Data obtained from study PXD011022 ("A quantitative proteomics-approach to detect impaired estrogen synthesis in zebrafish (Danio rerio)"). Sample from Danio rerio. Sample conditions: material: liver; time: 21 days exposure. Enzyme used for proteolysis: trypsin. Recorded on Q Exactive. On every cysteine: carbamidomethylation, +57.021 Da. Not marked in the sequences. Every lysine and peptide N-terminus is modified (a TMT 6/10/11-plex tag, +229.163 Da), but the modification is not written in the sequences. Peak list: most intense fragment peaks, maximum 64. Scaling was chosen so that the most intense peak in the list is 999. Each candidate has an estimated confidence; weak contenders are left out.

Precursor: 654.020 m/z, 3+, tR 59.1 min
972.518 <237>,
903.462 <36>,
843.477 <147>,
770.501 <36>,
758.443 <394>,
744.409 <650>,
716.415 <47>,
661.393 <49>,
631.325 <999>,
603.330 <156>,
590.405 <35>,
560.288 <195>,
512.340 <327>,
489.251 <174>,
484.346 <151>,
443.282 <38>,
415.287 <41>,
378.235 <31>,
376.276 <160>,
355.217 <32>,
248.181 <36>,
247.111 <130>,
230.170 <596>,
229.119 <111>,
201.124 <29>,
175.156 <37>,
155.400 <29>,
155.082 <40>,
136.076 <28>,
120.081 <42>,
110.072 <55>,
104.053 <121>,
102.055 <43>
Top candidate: SGDAAIVEMVPGKPM
Probability: 0.99
Modifications: only the fixed ones
Formula: C80[13C]8H148N18[15N]2O25S2
Calculated mass: 1959.0575 Da
Bonds covered: 9 of 14
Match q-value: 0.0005
From protein: Elongation factor 1-alpha (eef1a, Q92005)
Precursor neutral mass: 1959.038 Da
Cleavage: one end was not made by the enzyme
Peaks accounted for: 631.33 (b_5); 744.41 (b_6); 230.17 (tag ion); 758.44 (y_5); 512.34 (int(PGK)); 972.52 (b_8); 560.29 (b_4); 489.25 (b_3); 603.33 (a_5); 843.48 (b_7); 247.11 (y_2); 104.05 (immonium M); 229.12 (int(VE)); 661.39 (y_4); 716.42 (a_6); 102.06 (immonium E); 415.29 (int(GK)); 155.08 (int(PG)); 201.12 (int(VE-CO))